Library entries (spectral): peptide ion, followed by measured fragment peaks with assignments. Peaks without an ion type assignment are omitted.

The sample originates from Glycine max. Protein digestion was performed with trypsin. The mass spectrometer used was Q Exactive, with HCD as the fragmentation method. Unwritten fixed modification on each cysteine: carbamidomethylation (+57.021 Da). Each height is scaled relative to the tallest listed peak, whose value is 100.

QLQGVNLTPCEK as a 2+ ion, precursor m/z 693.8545
101.0713;37 "a1"
129.1022;6 "y1-18"
147.1127;6 "y1"
214.1548;48 "a2"
224.1391;16 "b2-18"
225.1228;9 "b2-17"
242.1494;19 "b2"
258.0904;21 "internal PC"
276.1555;16 "y2"
285.1555;6 "internal QGV"
352.1974;6 "b3-18"
353.1813;26 "b3-17"
370.2083;7 "b3"
387.1326;24 "internal PCE"
410.2027;26 "b4-17"
436.1845;6 "y3"
533.2385;100 "y4"
564.2783;10 "y10-18^2"
616.2734;6 "y5-18"
634.2850;26 "y5"
684.8492;23 "precursor-18^2"
747.3683;8 "y6"
861.4108;28 "y7"
1017.5009;27 "y9"
1128.5309;6 "y10-17"
1145.5575;15 "y10"
How sure: 99%

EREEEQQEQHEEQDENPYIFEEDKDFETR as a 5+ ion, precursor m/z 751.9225
261.1230;27 "internal PY"
276.1665;26 "y2"
374.2068;11 "internal PYI"
511.2331;7 "y8-18^2"
552.2770;22 "y4"
563.5978;24 "y13^3"
563.9323;34 "y13^3 M+1"
658.2924;35 "y10^2"
658.7944;36 "y10^2 M+1"
667.3040;8 "y5"
673.2775;9 "b5"
714.8342;62 "y11^2"
726.8018;7 "b11^2"
727.3031;10 "b11^2 M+1"
791.3228;24 "b12^2"
795.3969;8 "y6"
796.3658;28 "y12^2"
796.8687;34 "y12^2 M+1"
801.3361;9 "b6"
844.8914;79 "y13^2"
845.3936;100 "y13^2 M+1"
855.3525;23 "b13^2"
904.3604;11 "b14-17^2"
912.8657;46 "b14^2"
913.3679;60 "b14^2 M+1"
977.3853;46 "b15^2"
1025.8992;14 "b16-17^2"
1034.4094;40 "b16^2"
1039.4684;18 "y8"
1168.5054;18 "y9"
1186.4961;9 "b9"
1315.5791;20 "y10"
How sure: 99%

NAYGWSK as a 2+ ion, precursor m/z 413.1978
84.0814;18 "K-17 immonium"
87.0558;73 "a1"
136.0757;60 "Y immonium"
147.1127;15 "y1"
158.0922;100 "a2"
159.0915;20 "W immonium"
186.0872;20 "b2"
234.1446;59 "y2"
477.2453;76 "y4"
640.3089;22 "y5"
711.3515;20 "y6"
How sure: 98%

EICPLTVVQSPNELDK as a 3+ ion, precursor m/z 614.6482
129.1021;15 "y1-18"
133.0429;50 "C(cam) immonium"
212.1026;7 "internal PN"
215.1389;23 "a2"
216.0977;7 "internal QS"
228.1339;21 "internal VQ"
262.1395;7 "y2"
294.1808;31 "internal PLT-18"
312.1913;23 "internal PLT"
341.1450;18 "internal PNE"
358.1842;16 "y6^2"
371.1744;20 "internal ICP"
385.1532;37 "b3-18"
403.1641;21 "b3"
411.2598;17 "internal PLTV"
428.1769;7 "internal SPNE"
456.7240;7 "y8-18^2"
504.2662;15 "y4"
569.2554;16 "internal PNELD"
618.3079;13 "y5"
696.3390;25 "b6-18"
715.3604;88 "y6"
795.4036;13 "b7-18"
802.3925;100 "y7"
813.4163;15 "b7"
912.4416;15 "y8-18"
913.4240;36 "y8-17"
930.4509;24 "y8"
1029.5199;24 "y9"
How sure: 99%

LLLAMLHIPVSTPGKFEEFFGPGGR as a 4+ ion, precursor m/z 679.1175
199.1804;100 "a2"
223.1553;16 "internal LH-28"
227.1752;40 "b2"
251.1498;23 "internal LH"
283.1765;18 "internal PGK"
298.2119;5 "internal LLA"
316.1685;7 "internal LAM"
382.1902;5 "internal MLH"
386.2141;18 "y4"
443.2358;31 "y5"
453.2279;13 "internal AMLH"
495.2746;6 "internal MLHI"
590.3042;8 "y6"
688.3276;5 "internal PGKFEE"
712.8505;47 "y13^2"
737.3702;18 "y7"
792.4780;16 "b7"
806.8889;5 "y15^2"
866.4118;8 "y8"
904.9502;66 "y17^2"
905.5632;5 "b8"
995.4568;17 "y9"
1142.5282;32 "y10"
1424.6923;17 "y13"
How sure: 99%